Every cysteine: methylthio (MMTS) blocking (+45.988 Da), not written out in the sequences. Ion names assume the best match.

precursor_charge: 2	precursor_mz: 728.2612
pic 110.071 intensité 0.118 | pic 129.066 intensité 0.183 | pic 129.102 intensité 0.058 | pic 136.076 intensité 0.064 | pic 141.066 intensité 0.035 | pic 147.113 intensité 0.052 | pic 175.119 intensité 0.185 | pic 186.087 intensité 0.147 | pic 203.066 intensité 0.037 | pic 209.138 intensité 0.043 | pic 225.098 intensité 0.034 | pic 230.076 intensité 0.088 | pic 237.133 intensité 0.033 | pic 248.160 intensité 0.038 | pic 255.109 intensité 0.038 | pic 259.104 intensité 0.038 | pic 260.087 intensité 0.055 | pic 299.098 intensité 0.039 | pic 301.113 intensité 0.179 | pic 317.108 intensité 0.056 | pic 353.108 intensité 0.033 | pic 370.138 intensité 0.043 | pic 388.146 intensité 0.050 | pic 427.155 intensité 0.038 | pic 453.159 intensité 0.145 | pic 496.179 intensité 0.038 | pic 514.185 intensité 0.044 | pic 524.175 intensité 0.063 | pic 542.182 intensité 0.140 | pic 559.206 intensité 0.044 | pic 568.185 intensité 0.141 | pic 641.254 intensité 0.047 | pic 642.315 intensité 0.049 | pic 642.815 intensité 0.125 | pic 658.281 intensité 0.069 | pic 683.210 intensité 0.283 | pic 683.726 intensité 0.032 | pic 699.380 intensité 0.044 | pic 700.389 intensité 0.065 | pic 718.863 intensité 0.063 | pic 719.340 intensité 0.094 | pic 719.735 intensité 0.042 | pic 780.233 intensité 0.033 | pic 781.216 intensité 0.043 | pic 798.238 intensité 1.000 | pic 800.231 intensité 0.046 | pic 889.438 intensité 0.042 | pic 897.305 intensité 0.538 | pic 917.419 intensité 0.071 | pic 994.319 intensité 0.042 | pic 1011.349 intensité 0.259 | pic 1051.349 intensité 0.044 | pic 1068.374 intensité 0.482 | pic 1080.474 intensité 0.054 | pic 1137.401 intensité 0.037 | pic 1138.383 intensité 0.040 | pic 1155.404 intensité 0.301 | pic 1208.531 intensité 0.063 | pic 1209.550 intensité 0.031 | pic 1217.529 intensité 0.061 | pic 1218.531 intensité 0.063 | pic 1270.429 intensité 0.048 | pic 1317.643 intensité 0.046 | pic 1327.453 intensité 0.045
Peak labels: 129.066 b2 | 175.119 y1 | 186.087 b3 | 203.066 int(DS) | 230.076 int(GGD) | 259.104 int(SGN) | 260.087 int(GDS) | 301.113 b4 | 317.108 int(GGDS) | 370.138 b5-H2O | 388.146 b5 | 427.155 b6-H2O | 453.159 y3 | 542.182 b7-NH3 | 559.206 b7 | 568.185 y4 | 641.254 b8-NH3 | 658.281 b8 | 683.210 y5 | 780.233 y6-H2O | 781.216 y6-NH3 | 798.238 y6 | 897.305 y7 | 994.319 y8-NH3 | 1011.349 y8 | 1051.349 y9-NH3 | 1068.374 y9 | 1137.401 y10-H2O | 1138.383 y10-NH3 | 1155.404 y10 | 1270.429 y11 | 1327.453 y12
Assignment: AGGDSGNVDDDCER
Match probability: 99%
Modifications: only the fixed ones
Chemical formula: C52H82N18O27S2
Calculated mass: 1454.5038 Da
Precursor error: +2.8 ppm
Cleavages seen: 11 of 13
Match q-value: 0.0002
Taxon: Rattus norvegicus
Neutral mass: 1454.508 Da

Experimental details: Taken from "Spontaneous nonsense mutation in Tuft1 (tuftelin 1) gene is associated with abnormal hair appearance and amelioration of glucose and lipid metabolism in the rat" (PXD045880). Origin (species): Rattus norvegicus. The study asks how a spontaneous nonsense mutation in the Tuft1 gene, found in the BXH6 recombinant inbred rat strain, affects glucose and lipid metabolism. Liver proteomes of four wild-type and four Tuft1 mutant BXH6 rats were compared by label-free DDA proteomics. Experimental condition: strain: BXH6 recombinant inbred; material: liver; genotype: Tuft1 nonsense mutant. enzyme=trypsin. The instrument in this experiment was Orbitrap Exploris 480; ions were fragmented by HCD.